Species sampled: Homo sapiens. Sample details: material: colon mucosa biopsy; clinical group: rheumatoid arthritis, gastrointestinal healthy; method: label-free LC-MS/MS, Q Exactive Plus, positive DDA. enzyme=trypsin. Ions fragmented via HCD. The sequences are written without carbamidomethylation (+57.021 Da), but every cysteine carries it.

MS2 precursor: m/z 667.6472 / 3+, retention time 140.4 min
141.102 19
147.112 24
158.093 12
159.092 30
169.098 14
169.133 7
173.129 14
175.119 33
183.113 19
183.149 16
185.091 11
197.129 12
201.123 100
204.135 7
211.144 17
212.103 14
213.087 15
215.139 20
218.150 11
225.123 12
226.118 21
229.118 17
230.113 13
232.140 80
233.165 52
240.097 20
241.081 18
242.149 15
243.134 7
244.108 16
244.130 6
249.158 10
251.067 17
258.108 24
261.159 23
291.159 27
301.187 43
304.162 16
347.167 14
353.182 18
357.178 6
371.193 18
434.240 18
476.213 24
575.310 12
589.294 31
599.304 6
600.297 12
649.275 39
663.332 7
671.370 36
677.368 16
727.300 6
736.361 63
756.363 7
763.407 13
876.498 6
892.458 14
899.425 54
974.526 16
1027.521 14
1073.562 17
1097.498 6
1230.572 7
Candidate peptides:
#1 DLQELGDSDKYFIEDGR isolated at M+1 0.90
Modified residues: none
Formula: C86H130N22O33
Matched intensity: 37%
From protein: Neural cell adhesion molecule L1 (L1CAM, P32004)
Organism: Homo sapiens
Measured neutral mass: 1999.920 Da (M+1 peak)
Residues whose order the peaks leave open: D1-L2, E4-L5, G6-D9
Marked peaks:
201.123: a2+
232.140: y2+
736.361: y6+
899.425: y7+
175.119: y1+
589.294: y5+
476.213: y4+
353.182: LQE-H2O internal
371.193: LQE internal
229.118: b2+
1027.521: y8+
347.167: y3+
158.093: y1-NH3+
357.178: b3+
599.304: b5+